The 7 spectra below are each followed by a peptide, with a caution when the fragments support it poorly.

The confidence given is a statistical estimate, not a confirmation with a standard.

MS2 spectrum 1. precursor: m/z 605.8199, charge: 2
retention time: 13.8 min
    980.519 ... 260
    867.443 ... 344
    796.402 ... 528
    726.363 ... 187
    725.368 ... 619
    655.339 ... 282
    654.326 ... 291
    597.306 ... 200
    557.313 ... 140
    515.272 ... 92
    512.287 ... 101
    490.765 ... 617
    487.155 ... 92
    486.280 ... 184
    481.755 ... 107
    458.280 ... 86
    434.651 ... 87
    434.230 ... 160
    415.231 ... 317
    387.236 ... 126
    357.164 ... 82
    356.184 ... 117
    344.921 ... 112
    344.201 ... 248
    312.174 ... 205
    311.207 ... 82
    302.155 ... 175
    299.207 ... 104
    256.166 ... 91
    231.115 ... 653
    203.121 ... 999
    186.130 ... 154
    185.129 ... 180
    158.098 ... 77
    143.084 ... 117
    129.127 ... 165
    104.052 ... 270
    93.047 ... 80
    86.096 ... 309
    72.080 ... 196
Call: MVLNKPEDHK (very low, 35%)
Fragment ions:
    980.519 ... 260 y8
    867.443 ... 344 y7
    796.402 ... 528 unknown
    726.363 ... 187 unknown
    725.368 ... 619 unknown
    655.339 ... 282 unknown
    654.326 ... 291 unknown
    597.306 ... 200 prec-NH3^2
    557.313 ... 140 unknown
    515.272 ... 92 unknown
    512.287 ... 101 unknown
    490.765 ... 617 y8^2
    487.155 ... 92 unknown
    486.280 ... 184 unknown
    481.755 ... 107 y8-H2O^2
    458.280 ... 86 unknown
    434.651 ... 87 unknown
    434.230 ... 160 unknown
    415.231 ... 317 unknown
    387.236 ... 126 unknown
    357.164 ... 82 unknown
    356.184 ... 117 unknown
    344.921 ... 112 unknown
    344.201 ... 248 b3
    312.174 ... 205 unknown
    311.207 ... 82 unknown
    302.155 ... 175 unknown
    299.207 ... 104 unknown
    256.166 ... 91 unknown
    231.115 ... 653 b2
    203.121 ... 999 a2
    186.130 ... 154 unknown
    185.129 ... 180 unknown
    158.098 ... 77 unknown
    143.084 ... 117 unknown
    129.127 ... 165 unknown
    104.052 ... 270 imm M
    93.047 ... 80 unknown
    86.096 ... 309 imm L/I
    72.080 ... 196 imm V

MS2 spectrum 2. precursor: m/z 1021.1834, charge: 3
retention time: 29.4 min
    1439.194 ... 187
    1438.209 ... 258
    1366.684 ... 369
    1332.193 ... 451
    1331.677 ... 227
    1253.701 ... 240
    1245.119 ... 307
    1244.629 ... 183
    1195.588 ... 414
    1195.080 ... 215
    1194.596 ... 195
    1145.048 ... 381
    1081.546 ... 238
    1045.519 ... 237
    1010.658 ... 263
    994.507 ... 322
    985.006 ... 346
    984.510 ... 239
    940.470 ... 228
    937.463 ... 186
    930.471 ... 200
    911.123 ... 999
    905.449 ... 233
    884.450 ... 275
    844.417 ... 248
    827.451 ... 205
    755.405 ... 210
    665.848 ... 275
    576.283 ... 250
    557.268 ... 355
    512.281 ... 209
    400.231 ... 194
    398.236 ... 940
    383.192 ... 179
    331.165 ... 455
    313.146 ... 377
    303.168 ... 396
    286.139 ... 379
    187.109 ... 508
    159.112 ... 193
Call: SVGSPFVVEATGAYLSLEETSSHIEAGAPR (low, 60%)
Fragment ions:
    1439.194 ... 187 unknown
    1438.209 ... 258 y28^2
    1366.684 ... 369 unknown
    1332.193 ... 451 unknown
    1331.677 ... 227 b26^2
    1253.701 ... 240 unknown
    1245.119 ... 307 unknown
    1244.629 ... 183 unknown
    1195.588 ... 414 unknown
    1195.080 ... 215 unknown
    1194.596 ... 195 y23^2
    1145.048 ... 381 y22^2
    1081.546 ... 238 unknown
    1045.519 ... 237 unknown
    1010.658 ... 263 unknown
    994.507 ... 322 y19^2
    985.006 ... 346 unknown
    984.510 ... 239 unknown
    940.470 ... 228 unknown
    937.463 ... 186 unknown
    930.471 ... 200 y17^2
    911.123 ... 999 unknown
    905.449 ... 233 unknown
    884.450 ... 275 b9-H2O
    844.417 ... 248 unknown
    827.451 ... 205 unknown
    755.405 ... 210 b8-H2O
    665.848 ... 275 unknown
    576.283 ... 250 unknown
    557.268 ... 355 b6-H2O
    512.281 ... 209 unknown
    400.231 ... 194 y4
    398.236 ... 940 unknown
    383.192 ... 179 unknown
    331.165 ... 455 b4
    313.146 ... 377 b4-H2O
    303.168 ... 396 a4
    286.139 ... 379 unknown
    187.109 ... 508 b2
    159.112 ... 193 a2

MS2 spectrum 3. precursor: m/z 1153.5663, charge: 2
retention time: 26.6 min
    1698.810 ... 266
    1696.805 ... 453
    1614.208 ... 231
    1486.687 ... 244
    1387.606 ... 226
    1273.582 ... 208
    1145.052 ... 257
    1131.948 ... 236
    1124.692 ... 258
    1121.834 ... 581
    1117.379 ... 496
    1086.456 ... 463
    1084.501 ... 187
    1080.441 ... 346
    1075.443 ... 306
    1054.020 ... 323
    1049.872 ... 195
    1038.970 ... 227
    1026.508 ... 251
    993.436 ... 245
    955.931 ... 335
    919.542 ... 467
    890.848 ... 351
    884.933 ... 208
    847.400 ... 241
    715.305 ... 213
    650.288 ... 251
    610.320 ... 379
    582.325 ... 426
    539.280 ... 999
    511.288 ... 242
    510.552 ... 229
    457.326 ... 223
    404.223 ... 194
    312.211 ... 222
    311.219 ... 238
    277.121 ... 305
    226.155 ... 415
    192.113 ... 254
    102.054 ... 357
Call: AEGPAIAPLVSTLQSEGYMSER (low, 60%)
Fragment ions:
    1698.810 ... 266 unknown
    1696.805 ... 453 y15
    1614.208 ... 231 unknown
    1486.687 ... 244 y13
    1387.606 ... 226 y12
    1273.582 ... 208 unknown
    1145.052 ... 257 prec-NH3^2
    1131.948 ... 236 unknown
    1124.692 ... 258 unknown
    1121.834 ... 581 unknown
    1117.379 ... 496 unknown
    1086.456 ... 463 y9
    1084.501 ... 187 unknown
    1080.441 ... 346 unknown
    1075.443 ... 306 unknown
    1054.020 ... 323 unknown
    1049.872 ... 195 unknown
    1038.970 ... 227 unknown
    1026.508 ... 251 unknown
    993.436 ... 245 unknown
    955.931 ... 335 unknown
    919.542 ... 467 b10
    890.848 ... 351 unknown
    884.933 ... 208 unknown
    847.400 ... 241 unknown
    715.305 ... 213 unknown
    650.288 ... 251 unknown
    610.320 ... 379 b7
    582.325 ... 426 a7
    539.280 ... 999 b6
    511.288 ... 242 a6
    510.552 ... 229 unknown
    457.326 ... 223 unknown
    404.223 ... 194 unknown
    312.211 ... 222 unknown
    311.219 ... 238 unknown
    277.121 ... 305 unknown
    226.155 ... 415 unknown
    192.113 ... 254 unknown
    102.054 ... 357 imm E

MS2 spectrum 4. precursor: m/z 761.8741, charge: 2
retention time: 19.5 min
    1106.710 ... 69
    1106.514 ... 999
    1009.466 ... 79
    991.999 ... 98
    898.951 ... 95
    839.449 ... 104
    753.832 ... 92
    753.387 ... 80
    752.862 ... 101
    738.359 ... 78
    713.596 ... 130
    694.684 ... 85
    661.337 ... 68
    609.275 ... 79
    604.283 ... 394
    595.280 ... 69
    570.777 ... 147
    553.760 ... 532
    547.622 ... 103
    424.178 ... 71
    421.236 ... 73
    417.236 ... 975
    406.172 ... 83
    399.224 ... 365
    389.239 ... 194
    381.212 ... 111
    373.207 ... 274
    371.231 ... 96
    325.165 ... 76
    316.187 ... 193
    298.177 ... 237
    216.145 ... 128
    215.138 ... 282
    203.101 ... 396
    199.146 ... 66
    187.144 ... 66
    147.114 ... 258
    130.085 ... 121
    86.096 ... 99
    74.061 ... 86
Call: TTLTPGPGDYFPEK (fairly high, 90%)
Mods: none
Chemical formula: C70H103N15O23
Monoisotopic mass: 1521.7351 Da
Precursor mass error: -1.0 ppm
Bonds covered: 6 of 13
Protein's organism: Equus caballus
Fragment ions:
    1106.710 ... 69 unknown
    1106.514 ... 999 y10
    1009.466 ... 79 y9
    991.999 ... 98 unknown
    898.951 ... 95 unknown
    839.449 ... 104 unknown
    753.832 ... 92 unknown
    753.387 ... 80 unknown
    752.862 ... 101 prec-H2O^2
    738.359 ... 78 unknown
    713.596 ... 130 unknown
    694.684 ... 85 unknown
    661.337 ... 68 unknown
    609.275 ... 79 unknown
    604.283 ... 394 y11^2
    595.280 ... 69 y11-H2O^2
    570.777 ... 147 unknown
    553.760 ... 532 y10^2
    547.622 ... 103 unknown
    424.178 ... 71 unknown
    421.236 ... 73 unknown
    417.236 ... 975 b4
    406.172 ... 83 unknown
    399.224 ... 365 b4-H2O
    389.239 ... 194 a4
    381.212 ... 111 unknown
    373.207 ... 274 y3
    371.231 ... 96 unknown
    325.165 ... 76 unknown
    316.187 ... 193 b3
    298.177 ... 237 b3-H2O
    216.145 ... 128 unknown
    215.138 ... 282 int TL
    203.101 ... 396 b2
    199.146 ... 66 unknown
    187.144 ... 66 int TL-CO
    147.114 ... 258 y1
    130.085 ... 121 y1-NH3
    86.096 ... 99 imm L/I
    74.061 ... 86 a1

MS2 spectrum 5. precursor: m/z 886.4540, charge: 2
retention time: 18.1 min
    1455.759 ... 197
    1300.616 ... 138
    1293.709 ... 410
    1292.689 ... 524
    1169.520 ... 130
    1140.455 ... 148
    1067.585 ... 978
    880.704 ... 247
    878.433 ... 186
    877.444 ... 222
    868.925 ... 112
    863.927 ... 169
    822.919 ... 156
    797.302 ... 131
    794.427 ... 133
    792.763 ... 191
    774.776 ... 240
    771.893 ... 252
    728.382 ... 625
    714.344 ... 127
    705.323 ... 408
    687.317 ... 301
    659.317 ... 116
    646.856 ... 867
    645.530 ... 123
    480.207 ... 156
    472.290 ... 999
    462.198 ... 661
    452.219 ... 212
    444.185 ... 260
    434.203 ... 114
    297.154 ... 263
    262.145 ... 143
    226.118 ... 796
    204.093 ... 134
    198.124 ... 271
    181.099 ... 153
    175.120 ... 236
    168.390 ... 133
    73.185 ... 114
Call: AGTSYPQPQQELPLSR (fairly high, 90%)
Mods: none
Chemical formula: C77H122N22O26
Monoisotopic mass: 1770.8901 Da
Precursor mass error: +1.9 ppm
Bonds covered: 6 of 15
Fragment ions:
    1455.759 ... 197 y12
    1300.616 ... 138 b12
    1293.709 ... 410 unknown
    1292.689 ... 524 y11
    1169.520 ... 130 b11-H2O
    1140.455 ... 148 unknown
    1067.585 ... 978 y9
    880.704 ... 247 unknown
    878.433 ... 186 unknown
    877.444 ... 222 prec-H2O^2
    868.925 ... 112 unknown
    863.927 ... 169 unknown
    822.919 ... 156 unknown
    797.302 ... 131 unknown
    794.427 ... 133 unknown
    792.763 ... 191 unknown
    774.776 ... 240 unknown
    771.893 ... 252 y13^2
    728.382 ... 625 y12^2
    714.344 ... 127 unknown
    705.323 ... 408 b7
    687.317 ... 301 b7-H2O
    659.317 ... 116 unknown
    646.856 ... 867 y11^2
    645.530 ... 123 unknown
    480.207 ... 156 b5
    472.290 ... 999 y4
    462.198 ... 661 b5-H2O
    452.219 ... 212 unknown
    444.185 ... 260 unknown
    434.203 ... 114 unknown
    297.154 ... 263 unknown
    262.145 ... 143 unknown
    226.118 ... 796 int PQ
    204.093 ... 134 unknown
    198.124 ... 271 int PQ-CO
    181.099 ... 153 unknown
    175.120 ... 236 y1
    168.390 ... 133 unknown
    73.185 ... 114 unknown

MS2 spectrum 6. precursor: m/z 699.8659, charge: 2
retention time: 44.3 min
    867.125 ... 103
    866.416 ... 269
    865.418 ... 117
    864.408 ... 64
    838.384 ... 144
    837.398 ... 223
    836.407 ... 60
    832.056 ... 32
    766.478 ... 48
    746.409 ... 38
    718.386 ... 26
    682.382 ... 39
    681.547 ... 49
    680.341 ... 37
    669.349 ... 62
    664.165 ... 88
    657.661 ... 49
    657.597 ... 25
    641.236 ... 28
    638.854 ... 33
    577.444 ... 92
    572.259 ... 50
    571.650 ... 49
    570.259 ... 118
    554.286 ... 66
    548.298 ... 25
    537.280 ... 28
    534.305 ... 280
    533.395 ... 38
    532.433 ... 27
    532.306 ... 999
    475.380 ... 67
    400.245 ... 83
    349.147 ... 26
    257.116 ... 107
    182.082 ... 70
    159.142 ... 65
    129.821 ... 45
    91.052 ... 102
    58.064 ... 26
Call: no peptide assigned

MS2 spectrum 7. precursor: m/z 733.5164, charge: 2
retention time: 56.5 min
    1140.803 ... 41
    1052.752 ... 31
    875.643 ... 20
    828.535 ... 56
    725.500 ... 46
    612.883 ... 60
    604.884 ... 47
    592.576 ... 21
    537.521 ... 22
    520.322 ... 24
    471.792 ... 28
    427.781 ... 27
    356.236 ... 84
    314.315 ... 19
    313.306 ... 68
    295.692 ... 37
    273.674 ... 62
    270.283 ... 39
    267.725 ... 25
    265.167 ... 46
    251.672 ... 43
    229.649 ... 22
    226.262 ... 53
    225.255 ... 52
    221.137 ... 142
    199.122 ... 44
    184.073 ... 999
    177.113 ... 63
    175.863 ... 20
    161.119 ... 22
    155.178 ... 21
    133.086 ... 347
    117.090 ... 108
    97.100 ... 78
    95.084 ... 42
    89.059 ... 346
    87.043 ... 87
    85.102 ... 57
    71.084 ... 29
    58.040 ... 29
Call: none found

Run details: Species sampled: Equus caballus. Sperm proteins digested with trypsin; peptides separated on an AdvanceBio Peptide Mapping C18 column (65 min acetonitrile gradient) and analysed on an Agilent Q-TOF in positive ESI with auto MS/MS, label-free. Protein cleavage by trypsin. How were the ions fragmented? By CID.